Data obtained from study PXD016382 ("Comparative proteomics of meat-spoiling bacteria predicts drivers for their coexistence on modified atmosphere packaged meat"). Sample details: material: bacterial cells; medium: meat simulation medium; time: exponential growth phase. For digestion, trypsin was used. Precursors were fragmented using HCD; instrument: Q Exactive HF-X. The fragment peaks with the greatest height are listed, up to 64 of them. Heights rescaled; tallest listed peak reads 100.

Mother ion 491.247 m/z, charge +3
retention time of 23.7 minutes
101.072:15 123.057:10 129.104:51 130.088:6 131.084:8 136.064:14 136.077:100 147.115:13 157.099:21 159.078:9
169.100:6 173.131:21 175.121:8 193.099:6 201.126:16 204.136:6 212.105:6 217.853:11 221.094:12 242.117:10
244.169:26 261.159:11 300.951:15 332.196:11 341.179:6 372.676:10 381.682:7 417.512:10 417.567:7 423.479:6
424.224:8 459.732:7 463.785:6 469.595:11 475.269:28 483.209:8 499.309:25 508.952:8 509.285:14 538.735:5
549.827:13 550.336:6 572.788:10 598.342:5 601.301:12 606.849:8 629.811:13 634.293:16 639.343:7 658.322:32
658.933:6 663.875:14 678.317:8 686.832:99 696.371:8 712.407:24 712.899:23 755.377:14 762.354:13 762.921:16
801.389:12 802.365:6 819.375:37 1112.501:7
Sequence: VGGGGGGRPDMAQAGGK
How sure: 0.99
Calculated monoisotopic mass: 1470.6998 Da | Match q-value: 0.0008 | Order not fixed by the main ion series: G6-Q13
Fragment annotation:
mz,ion
147.115,y1
204.136,y2
261.159,y3
131.084,y3^2+
332.196,y4
572.788,y12^2+
601.301,y13^2+
629.811,y14^2+
658.322,y15^2+
686.832,y16^2+
157.099,b2
130.088,y1-17
678.317,y16-17^2+
129.104,a2
101.072,imm. Q